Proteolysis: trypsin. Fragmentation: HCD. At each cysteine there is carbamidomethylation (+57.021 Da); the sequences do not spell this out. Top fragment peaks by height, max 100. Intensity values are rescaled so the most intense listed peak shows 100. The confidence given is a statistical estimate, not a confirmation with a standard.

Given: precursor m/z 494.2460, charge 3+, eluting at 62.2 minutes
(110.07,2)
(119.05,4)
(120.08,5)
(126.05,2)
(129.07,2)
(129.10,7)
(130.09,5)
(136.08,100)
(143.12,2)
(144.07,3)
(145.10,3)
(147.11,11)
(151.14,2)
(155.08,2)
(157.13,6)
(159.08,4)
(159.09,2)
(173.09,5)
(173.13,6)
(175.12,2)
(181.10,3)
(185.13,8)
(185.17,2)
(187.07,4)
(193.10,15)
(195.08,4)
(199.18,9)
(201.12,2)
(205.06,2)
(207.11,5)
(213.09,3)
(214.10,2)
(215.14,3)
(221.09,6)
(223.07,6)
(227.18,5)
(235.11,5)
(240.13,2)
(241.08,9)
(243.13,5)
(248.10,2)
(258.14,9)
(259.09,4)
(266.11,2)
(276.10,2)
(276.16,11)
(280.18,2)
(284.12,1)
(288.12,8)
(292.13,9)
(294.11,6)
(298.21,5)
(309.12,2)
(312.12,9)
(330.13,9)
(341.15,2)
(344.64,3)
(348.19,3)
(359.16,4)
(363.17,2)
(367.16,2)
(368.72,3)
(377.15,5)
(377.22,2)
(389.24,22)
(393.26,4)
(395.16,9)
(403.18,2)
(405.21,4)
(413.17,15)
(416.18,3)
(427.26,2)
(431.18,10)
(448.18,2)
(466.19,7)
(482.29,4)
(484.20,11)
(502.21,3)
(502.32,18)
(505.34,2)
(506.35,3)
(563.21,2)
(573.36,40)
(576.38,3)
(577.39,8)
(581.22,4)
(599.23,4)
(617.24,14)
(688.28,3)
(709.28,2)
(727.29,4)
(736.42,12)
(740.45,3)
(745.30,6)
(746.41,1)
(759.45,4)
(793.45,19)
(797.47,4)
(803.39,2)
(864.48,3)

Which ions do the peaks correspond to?
129.07: internal AG | 129.10: y1-H2O+ | 130.09: y1-NH3+ | 136.08: Imm-Y | 144.07: a1+ | 145.10: internal AT-CO | 147.11: y1+ | 155.08: internal AT-H2O | 157.13: internal AI-CO | 159.08: internal SA | 173.09: internal AT | 185.13: internal AI | 187.07: internal AD | 193.10: internal GY-CO | 199.18: internal IL-CO | 207.11: internal YA-CO | 215.14: internal LE-CO | 221.09: internal GY | 227.18: internal IL | 235.11: internal YA | 241.08: b2-H2O+ | 243.13: internal LE | 258.14: y2-H2O+ | 259.09: b2+ | 276.16: y2+ | 288.12: internal TAD | 292.13: internal AGY | 298.21: internal AIL | 312.12: b3-H2O+ | 330.13: b3+ | 348.19: internal YAI | 359.16: internal ATAD | 363.17: internal AGYA | 368.72: y6++ | 389.24: y3+ | 403.18: a4+ | 405.21: internal GYAI | 413.17: b4-H2O+ | 427.26: internal AILE | 431.18: b4+ | 484.20: b5-H2O+ | 502.21: b5+ | 502.32: y4+ | 573.36: y5+ | 599.23: b6-H2O+ | 617.24: b6+ | 688.28: b7+ | 727.29: b8-H2O+ | 736.42: y6+ | 745.30: b8+ | 793.45: y7+ | 864.48: y8+

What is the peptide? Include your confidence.
[+42.0106]-ESATADAGYAILEK
Posterior probability: 99%

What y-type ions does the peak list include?
y1, y2, y3, y4, y5, y6, y7 and y8.

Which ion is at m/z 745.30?
The ion b8+ accounts for m/z 745.30: the first 8 residues (ESATADAG), charge 1+.

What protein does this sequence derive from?
RNA-binding protein 10 (RBM10, P98175), residues 686 to 699.

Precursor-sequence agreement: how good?
Since the calculated m/z is 494.2437, the error works out to +4.6 ppm.